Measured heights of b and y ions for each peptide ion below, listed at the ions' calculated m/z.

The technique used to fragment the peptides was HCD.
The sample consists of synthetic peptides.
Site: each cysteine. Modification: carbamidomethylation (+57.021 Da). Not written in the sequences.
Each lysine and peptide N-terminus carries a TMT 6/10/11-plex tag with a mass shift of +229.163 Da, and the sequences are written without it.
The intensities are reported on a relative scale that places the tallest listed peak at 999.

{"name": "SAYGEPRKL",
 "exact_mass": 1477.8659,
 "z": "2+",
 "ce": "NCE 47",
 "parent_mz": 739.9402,
 "peak_list": [[317.202, 909, "b1"], [371.760, 150, "y4^2+"], [388.239, 779, "b2"], [489.360, 430, "y2"], [551.303, 430, "b3"], [608.324, 539, "b4"], [645.461, 30, "y3"], [737.367, 579, "b5"], [742.514, 999, "y4"], [834.419, 50, "b6"], [928.578, 60, "y6"], [990.521, 70, "b7"], [1091.641, 60, "y7"], [1162.678, 70, "y8"]]}

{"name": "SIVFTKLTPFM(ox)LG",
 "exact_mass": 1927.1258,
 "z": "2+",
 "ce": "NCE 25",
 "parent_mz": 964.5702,
 "peak_list": [[317.202, 90, "b1"], [336.159, 100, "y3"], [430.286, 170, "b2"], [529.355, 200, "b3"], [567.868, 40, "b6^2+"], [580.280, 639, "y5"], [624.410, 150, "b7^2+"], [674.934, 999, "b8^2+"], [676.423, 120, "b4"], [681.328, 160, "y6"], [723.460, 50, "b9^2+"], [777.471, 60, "b5"], [796.994, 280, "b10^2+"], [870.512, 639, "b11^2+"], [927.054, 879, "b12^2+"], [1134.729, 80, "b6"], [1247.813, 210, "b7"], [1252.717, 50, "y9"], [1348.860, 559, "b8"], [1399.786, 70, "y10"], [1498.854, 60, "y11"]]}

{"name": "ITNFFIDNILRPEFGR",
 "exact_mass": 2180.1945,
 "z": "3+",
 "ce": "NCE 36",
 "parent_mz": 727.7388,
 "peak_list": [[175.119, 210, "y1"], [232.140, 30, "y2"], [303.156, 20, "y5^2+"], [343.254, 220, "b1"], [379.209, 350, "y3"], [381.206, 40, "y6^2+"], [437.748, 30, "y7^2+"], [444.302, 80, "b2"], [494.290, 30, "y8^2+"], [508.251, 20, "y4"], [551.312, 999, "y9^2+"], [558.345, 280, "b3"], [605.304, 400, "y5"], [608.825, 30, "y10^2+"], [665.367, 30, "y11^2+"], [705.413, 460, "b4"], [738.902, 50, "y12^2+"], [761.405, 30, "y6"], [788.956, 80, "b11^2+"], [812.436, 60, "y13^2+"], [837.482, 20, "b12^2+"], [852.482, 330, "b5"], [869.457, 70, "y14^2+"], [874.489, 20, "y7"], [902.004, 150, "b13^2+"], [919.981, 290, "y15^2+"], [965.566, 70, "b6"], [975.538, 20, "b14^2+"], [1004.049, 100, "b15^2+"], [1080.593, 310, "b7"], [1101.616, 50, "y9"], [1194.636, 110, "b8"], [1216.643, 20, "y10"], [1307.720, 20, "b9"], [1420.804, 20, "b10"]]}